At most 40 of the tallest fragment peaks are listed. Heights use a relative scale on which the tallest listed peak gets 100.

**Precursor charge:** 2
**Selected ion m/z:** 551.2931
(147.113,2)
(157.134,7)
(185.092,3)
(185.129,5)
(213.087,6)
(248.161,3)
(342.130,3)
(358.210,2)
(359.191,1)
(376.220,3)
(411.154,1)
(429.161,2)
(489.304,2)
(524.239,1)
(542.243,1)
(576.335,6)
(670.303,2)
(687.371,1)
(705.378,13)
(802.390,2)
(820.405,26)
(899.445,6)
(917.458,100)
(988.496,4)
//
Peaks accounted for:
m/z 147.113: y1
m/z 157.134: a2
m/z 185.092: int. PD-CO
m/z 185.129: b2
m/z 213.087: int. PD
m/z 248.161: y2
m/z 342.130: int. PDE
m/z 358.210: y3-H2O
m/z 359.191: y3-NH3
m/z 376.220: y3
m/z 429.161: int. PDES
m/z 489.304: y4
m/z 542.243: int. PDESI
m/z 576.335: y5
m/z 670.303: int. PDESIQ
m/z 687.371: y6-H2O
m/z 705.378: y6
m/z 802.390: y7-H2O
m/z 820.405: y7
m/z 899.445: y8-H2O
m/z 917.458: y8
m/z 988.496: y9
Peptide: LAPDESIQTK (confident)
Modifications: none; Formula: C47H80N12O18; Mass error: +0.3 ppm; Cleavages seen: 9 of 9; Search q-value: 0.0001; From protein: Sorting nexin (LOC113508528, A0A7E5X2K8)

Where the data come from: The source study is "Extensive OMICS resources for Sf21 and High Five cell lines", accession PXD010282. The study's record names Spodoptera frugiperda and Trichoplusia ni. Sample details: strain: High Five; material: cells; extract: tryptic peptides, high pH reversed-phase prefractionated; method: MaxQuant Andromeda peak list, HCD FTMS. The protein sample was treated with trypsin for digestion. These are deconvoluted peaks, so an ion of higher charge, the precursor included, can appear at its 1+ m/z.